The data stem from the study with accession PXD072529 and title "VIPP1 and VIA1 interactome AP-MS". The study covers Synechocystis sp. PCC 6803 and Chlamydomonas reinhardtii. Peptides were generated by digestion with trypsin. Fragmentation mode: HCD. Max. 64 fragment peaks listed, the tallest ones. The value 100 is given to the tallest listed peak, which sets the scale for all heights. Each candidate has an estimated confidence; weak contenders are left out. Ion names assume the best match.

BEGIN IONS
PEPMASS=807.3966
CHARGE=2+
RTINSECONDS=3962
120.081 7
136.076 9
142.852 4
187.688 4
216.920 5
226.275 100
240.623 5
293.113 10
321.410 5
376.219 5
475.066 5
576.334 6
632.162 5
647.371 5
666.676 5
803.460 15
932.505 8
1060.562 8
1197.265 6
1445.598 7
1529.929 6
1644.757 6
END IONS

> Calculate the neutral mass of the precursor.
The value is 1612.779 Da, the product of (m/z − 1.00728) and 2.

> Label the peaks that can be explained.
y4 (376.219); y6 +TV (576.334); y7 +A (647.371); y9 +GV (803.460); y10 +E (932.505); y11 +Q (1060.562); b2 +YE (293.113); imm F (120.081); imm Y (136.076)

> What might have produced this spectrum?
  YEFNQEGVATVAGTK 99%